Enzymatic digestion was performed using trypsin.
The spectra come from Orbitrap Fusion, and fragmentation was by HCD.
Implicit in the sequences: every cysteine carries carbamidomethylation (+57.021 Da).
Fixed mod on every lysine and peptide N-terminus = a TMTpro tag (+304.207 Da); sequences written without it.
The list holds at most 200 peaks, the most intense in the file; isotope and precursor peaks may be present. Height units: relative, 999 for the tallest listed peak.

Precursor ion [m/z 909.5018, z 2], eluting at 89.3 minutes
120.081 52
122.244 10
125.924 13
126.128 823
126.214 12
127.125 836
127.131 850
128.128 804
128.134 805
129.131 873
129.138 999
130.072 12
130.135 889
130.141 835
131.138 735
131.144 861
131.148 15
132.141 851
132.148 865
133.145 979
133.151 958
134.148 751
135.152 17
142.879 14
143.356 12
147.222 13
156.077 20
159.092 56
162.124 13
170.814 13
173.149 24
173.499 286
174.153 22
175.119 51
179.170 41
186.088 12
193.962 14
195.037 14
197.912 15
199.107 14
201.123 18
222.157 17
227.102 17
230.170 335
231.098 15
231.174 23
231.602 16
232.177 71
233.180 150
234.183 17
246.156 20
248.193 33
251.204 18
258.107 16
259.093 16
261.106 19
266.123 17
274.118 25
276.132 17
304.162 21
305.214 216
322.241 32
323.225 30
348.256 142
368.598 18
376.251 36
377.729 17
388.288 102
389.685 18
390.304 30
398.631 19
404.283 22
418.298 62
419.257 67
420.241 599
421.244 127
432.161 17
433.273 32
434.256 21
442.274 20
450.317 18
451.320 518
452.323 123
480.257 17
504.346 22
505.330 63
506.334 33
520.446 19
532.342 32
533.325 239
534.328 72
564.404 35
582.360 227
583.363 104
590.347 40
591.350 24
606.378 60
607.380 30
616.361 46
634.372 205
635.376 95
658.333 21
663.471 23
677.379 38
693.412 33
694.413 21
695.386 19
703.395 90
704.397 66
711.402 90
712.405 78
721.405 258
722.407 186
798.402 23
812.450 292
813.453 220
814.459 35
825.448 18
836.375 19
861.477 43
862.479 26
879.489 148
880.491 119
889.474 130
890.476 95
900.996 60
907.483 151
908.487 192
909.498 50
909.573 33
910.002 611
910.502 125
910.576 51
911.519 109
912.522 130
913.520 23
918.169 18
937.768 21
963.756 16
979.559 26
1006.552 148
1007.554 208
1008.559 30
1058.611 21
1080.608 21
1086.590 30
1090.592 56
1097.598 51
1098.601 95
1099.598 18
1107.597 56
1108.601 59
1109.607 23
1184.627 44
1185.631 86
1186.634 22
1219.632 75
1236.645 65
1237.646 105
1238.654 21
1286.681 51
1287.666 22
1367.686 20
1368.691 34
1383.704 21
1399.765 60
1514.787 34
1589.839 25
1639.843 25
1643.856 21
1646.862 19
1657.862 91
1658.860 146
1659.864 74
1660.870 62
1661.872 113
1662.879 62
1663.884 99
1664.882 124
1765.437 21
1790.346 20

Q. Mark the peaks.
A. 451.320 y1 +K, 582.360 y2 +M, 711.402 y3 +E, 812.450 y4 +T, 911.519 y5 +V, 1097.598 y6 +W, 1184.627 y7 +S, 420.241 b1 +D, 533.325 b2 +L, 634.372 b3 +T, 721.405 b4 +S, 907.483 b5 +W, 1006.552 b6 +V, 1107.597 b7 +T, 1236.645 b8 +E, 1367.686 b9 +M, 616.361 b3-H2O, 703.395 b4-H2O, 889.474 b5-H2O, 505.330 a2, 606.378 a3, 693.412 a4, 879.489 a5, 900.996 parent-NH3²⁺, 909.498 parent²⁺, 201.123 int. VT, 231.098 int. TE, 274.118 int. SW, 159.092 W immonium, 305.214 intact tag, 126.128 reporter, 127.125 reporter, 127.131 reporter, 128.128 reporter, 128.134 reporter, 129.131 reporter, 129.138 reporter, 130.135 reporter, 130.141 reporter, 131.138 reporter, 131.144 reporter, 131.148 reporter, 132.141 reporter, 132.148 reporter, 133.145 reporter, 133.151 reporter, 134.148 reporter, 135.152 reporter, 421.244 b1 M+1, 452.323 y1 M+1, 506.334 a2 M+1, 534.328 b2 M+1, 583.363 y2 M+1, 607.380 a3 M+1, 635.376 b3 M+1, 694.413 a4 M+1, 704.397 b4-H2O M+1, 712.405 y3 M+1, 722.407 b4 M+1, 813.453 y4 M+1, 814.459 y4 M+2, 880.491 a5 M+1, 890.476 b5-H2O M+1, 1108.601 b7 M+1, 1109.607 b7 M+2

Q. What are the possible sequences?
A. DLTSWVTEMK
Posterior probability: 99%
Competing matches: nothing close

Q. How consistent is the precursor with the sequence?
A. Compared with the calculated m/z (909.5018), the error amounts to 0.0 ppm.

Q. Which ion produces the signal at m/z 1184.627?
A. Ion: y7. m/z: 1184.627. Corresponds to the last 7 residues (SWVTEMK), charge 1+.

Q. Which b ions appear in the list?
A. b1, b2, b3, b4, b5, b6, b7, b8 and b9.